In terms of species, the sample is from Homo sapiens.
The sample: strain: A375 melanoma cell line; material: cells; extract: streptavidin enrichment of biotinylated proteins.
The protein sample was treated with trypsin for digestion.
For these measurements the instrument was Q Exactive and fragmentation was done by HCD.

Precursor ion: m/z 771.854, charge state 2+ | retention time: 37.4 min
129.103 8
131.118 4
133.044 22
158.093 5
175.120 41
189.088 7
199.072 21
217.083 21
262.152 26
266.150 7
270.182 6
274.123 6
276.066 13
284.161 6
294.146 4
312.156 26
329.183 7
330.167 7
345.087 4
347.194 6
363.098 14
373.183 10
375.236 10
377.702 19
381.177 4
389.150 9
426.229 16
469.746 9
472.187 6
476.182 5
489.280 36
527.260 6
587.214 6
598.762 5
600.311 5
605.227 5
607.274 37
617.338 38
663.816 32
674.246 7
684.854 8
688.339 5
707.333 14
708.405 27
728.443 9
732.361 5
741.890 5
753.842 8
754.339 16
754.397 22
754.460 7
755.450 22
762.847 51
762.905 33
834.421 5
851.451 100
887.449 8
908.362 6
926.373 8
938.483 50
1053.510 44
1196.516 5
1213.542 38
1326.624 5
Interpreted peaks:
- y1 +R, 175.120
- y2 +S, 262.152
- y3 +L, 375.236
- y4 +N, 489.280
- y5 +Q, 617.338
- y6 +H, 754.397
- y6++, 377.702
- y7 +P, 851.451
- y7++, 426.229
- y8 +S, 938.483
- y8++, 469.746
- y9 +D, 1053.510
- y9++, 527.260
- y10 +C[+57.0215], 1213.542
- y10++, 607.274
- y11 +L, 1326.624
- y11++, 663.816
- y12++ +S, 707.333
- b2 +ES, 217.083
- b3 +L, 330.167
- b5 +C[+57.0215]D, 605.227
- b8 +SPH, 926.373
- y1-NH3, 158.093
- y5-NH3, 600.311
- y7-NH3, 834.421
- y10-NH3, 1196.516
- y10-NH3++, 598.762
- b2-H2O, 199.072
- b3-H2O, 312.156
- b4-H2O, 472.187
- b5-H2O, 587.214
- b6-H2O, 674.246
- b8-H2O, 908.362
- a2, 189.088
- p-H2O++, 762.847
- int. LC[+57.0215], 274.123
- int. C[+57.0215]D, 276.066
- int. C[+57.0215]DS-H2O, 345.087
- int. C[+57.0215]DS, 363.098
- int. LC[+57.0215]D, 389.150
- int. SLC[+57.0215]D, 476.182
- imm C(cam), 133.044
Suggested sequence: ESLC[+57.0215]DSPHQNLSR [firm, 99%]
Calculated monoisotopic mass: 1541.6893 Da; Matched intensity: 79%; Bonds covered: 12 of 12; Protein's organism: Homo sapiens; Neutral mass: 1541.693 Da